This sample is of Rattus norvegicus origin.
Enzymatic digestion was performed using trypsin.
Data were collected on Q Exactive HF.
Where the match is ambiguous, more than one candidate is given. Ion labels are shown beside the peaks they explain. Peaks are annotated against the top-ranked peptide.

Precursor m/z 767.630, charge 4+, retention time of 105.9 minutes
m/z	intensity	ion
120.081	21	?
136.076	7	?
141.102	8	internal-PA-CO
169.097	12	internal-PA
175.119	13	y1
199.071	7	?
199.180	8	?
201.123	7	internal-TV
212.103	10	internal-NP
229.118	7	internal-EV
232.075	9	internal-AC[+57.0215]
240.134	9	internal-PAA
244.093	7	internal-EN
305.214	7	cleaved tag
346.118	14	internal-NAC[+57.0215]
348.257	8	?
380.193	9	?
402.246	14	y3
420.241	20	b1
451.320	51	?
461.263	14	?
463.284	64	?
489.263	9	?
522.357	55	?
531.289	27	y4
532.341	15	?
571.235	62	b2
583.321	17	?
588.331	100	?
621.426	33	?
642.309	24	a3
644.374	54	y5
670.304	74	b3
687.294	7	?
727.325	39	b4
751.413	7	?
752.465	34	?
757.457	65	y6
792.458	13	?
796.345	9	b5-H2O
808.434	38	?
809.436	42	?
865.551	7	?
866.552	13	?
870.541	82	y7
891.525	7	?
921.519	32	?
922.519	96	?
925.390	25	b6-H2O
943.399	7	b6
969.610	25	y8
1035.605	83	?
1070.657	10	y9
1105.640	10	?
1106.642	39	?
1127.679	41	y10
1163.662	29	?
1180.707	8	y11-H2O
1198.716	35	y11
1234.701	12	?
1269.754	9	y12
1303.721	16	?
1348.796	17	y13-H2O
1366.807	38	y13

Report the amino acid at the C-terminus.
Arginine, symbol R.

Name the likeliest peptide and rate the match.
[+304.2071]-DC[+47.9847]VGSEVENAC[+57.0215]ANPAAGTVILLENLR
Conf.: 90%

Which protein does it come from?
Phosphoglycerate kinase 1 (Pgk1, P16617), residues 98 to 123.

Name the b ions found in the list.
b1, b2, b3, b4 and b6.

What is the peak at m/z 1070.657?
For m/z 1070.657, the assignment is y9: the last 9 residues (TVILLENLR), charge 1+.